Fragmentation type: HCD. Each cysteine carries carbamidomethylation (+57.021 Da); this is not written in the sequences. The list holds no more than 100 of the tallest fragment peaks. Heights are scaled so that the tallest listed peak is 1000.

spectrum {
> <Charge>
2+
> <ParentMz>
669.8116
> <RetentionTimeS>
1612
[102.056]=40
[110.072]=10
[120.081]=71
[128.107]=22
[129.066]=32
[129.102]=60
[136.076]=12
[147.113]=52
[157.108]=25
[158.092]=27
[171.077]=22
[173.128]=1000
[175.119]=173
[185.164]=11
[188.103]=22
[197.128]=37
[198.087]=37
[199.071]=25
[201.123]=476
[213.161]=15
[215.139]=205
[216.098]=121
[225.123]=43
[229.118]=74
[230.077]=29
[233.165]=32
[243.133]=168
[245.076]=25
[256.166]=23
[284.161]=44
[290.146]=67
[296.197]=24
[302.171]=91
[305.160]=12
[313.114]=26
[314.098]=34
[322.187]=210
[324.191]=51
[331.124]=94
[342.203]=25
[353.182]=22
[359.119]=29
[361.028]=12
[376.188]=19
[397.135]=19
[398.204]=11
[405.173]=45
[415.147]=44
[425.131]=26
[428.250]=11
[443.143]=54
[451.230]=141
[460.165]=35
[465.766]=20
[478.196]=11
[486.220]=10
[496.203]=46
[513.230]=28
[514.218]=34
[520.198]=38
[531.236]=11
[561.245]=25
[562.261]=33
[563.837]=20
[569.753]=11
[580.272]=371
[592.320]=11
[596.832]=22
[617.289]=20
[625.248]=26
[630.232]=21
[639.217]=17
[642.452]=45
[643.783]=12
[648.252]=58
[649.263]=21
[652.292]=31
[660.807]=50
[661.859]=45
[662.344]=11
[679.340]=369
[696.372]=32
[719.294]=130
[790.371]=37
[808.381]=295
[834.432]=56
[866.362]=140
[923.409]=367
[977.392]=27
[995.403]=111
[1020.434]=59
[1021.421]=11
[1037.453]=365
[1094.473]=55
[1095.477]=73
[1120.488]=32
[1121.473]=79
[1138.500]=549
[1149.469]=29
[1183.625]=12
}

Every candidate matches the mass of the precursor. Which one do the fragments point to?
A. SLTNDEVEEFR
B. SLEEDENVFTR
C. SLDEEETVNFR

Answer: A

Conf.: near certain
Fragment ions: imm. E (102.056), imm. F (120.081), y(1)-H2O (157.108), y(1)-NH3 (158.092), a(2) (173.128), y(1) (175.119), internal TN-CO (188.103), internal LT-H2O (197.128), internal TN-H2O (198.087), b(2) (201.123), internal LT (215.139), internal TN (216.098), internal EV (229.118), internal ND (230.077), internal DE (245.076), b(3)-H2O (284.161), b(3) (302.171), y(2)-NH3 (305.160), internal TND-H2O (313.114), y(2) (322.187), internal TND (331.124), internal NDE (359.119), b(4)-H2O (398.204), y(3) (451.230), internal TNDE (460.165), b(5)-H2O (513.230), b(5)-NH3 (514.218), b(5) (531.236), y(9)-NH3++ (561.245), y(4)-H2O (562.261), y(9)++ (569.753), y(4) (580.272), y(10)-H2O++ (617.289), parent-H2O++ (660.807), y(5) (679.340), y(6)-H2O (790.371), y(6) (808.381), y(7) (923.409), y(8)-NH3 (1020.434), y(8) (1037.453), y(9)-H2O (1120.488), y(9)-NH3 (1121.473), y(9) (1138.500)